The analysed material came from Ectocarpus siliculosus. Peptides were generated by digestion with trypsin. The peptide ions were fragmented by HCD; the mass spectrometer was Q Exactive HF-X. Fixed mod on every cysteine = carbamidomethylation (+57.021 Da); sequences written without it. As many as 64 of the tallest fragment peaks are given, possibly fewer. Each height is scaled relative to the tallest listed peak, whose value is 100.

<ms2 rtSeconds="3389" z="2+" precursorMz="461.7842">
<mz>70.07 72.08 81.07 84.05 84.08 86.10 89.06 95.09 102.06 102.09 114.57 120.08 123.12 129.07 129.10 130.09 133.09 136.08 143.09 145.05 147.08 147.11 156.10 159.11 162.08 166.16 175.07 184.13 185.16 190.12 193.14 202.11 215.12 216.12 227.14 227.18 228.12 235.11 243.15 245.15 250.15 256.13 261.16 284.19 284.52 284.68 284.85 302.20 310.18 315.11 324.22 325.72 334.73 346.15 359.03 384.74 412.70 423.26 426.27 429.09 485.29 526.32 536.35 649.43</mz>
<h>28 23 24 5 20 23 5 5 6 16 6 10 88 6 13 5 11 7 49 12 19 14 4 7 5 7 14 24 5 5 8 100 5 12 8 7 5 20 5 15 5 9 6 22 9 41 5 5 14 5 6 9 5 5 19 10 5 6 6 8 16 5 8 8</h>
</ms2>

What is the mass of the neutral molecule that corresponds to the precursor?
921.554 Da; that is (m/z − 1.00728) times 2.

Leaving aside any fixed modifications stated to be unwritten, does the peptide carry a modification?
No.

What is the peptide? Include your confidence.
SSVLLLYK
P(correct): 0.99

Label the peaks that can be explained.
86.10 = immonium L/I, 72.08 = immonium V, 84.08 = immonium K-NH3, 147.08 = a2, 175.07 = b2, 310.18 = y2, 147.11 = y1, 129.10 = y1-H2O, 256.13 = b3-H2O, 649.43 = y5, 536.35 = y4, 136.08 = immonium Y, 423.26 = y3, 130.09 = y1-NH3

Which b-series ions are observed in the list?
b2.